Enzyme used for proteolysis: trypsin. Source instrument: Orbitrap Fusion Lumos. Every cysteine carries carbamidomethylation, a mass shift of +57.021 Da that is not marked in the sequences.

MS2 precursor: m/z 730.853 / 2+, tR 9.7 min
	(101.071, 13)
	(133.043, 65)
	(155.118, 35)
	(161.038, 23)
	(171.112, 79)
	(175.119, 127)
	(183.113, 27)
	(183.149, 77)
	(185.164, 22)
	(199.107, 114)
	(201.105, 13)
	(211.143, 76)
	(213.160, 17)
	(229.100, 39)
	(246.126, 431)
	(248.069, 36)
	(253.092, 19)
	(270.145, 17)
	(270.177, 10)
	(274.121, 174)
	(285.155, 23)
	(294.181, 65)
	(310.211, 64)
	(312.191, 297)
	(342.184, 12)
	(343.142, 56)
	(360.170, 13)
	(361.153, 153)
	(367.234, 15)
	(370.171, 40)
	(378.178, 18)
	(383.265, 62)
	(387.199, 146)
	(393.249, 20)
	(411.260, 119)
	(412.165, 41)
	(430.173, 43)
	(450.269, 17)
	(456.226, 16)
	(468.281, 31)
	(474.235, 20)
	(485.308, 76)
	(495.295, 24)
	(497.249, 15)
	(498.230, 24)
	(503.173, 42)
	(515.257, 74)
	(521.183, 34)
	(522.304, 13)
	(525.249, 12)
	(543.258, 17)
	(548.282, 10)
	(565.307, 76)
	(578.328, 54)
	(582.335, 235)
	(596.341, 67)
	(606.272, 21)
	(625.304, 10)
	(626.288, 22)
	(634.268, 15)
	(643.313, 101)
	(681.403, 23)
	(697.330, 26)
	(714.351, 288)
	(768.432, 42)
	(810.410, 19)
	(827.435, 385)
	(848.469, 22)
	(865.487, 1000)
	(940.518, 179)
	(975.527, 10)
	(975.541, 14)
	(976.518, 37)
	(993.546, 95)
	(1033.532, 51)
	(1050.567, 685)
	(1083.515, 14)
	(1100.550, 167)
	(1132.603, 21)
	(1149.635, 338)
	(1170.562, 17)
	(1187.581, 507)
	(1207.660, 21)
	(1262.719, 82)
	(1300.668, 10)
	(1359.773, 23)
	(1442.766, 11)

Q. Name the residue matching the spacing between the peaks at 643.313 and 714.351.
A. Spacing 71.038 -> alanine (A), residue mass 71.037.

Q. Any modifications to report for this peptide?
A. None to report.

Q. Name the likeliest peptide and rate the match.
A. CLSCILAQQPDR (99%)

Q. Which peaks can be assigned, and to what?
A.
| m/z | ion |
|---|---|
| 1187.581 | y10 |
| 246.126 | a2 |
| 827.435 | y7 |
| 714.351 | y6 |
| 940.518 | y8 |
| 274.121 | b2 |
| 1100.550 | y9 |
| 361.153 | b3 |
| 387.199 | y3 |
| 175.119 | y1 |
| 643.313 | y5 |
| 515.257 | y4 |
| 133.043 | a1 |
| 343.142 | b3-H2O |
| 503.173 | b4-H2O |
| 370.171 | y3-NH3 |
| 248.069 | internal SC |
| 521.183 | b4 |
| 697.330 | y6-NH3 |
| 498.230 | y4-NH3 |
| 626.288 | y5-NH3 |
| 606.272 | a5 |
| 474.235 | internal LSCI |
| 810.410 | y7-NH3 |
| 1170.562 | y10-NH3 |
| 634.268 | b5 |
| 497.249 | y4-H2O |
| 1083.515 | y9-NH3 |
| 101.071 | immonium Q |
| 1300.668 | y11 |
| 625.304 | y5-H2O |

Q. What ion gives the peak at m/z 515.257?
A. The peak at m/z 515.257 comes from y4, that is, the last 4 residues (QPDR), charge 1+.

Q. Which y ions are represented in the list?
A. y1, y3, y4, y5, y6, y7, y8, y9, y10 and y11.

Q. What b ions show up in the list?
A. b2, b3, b4 and b5.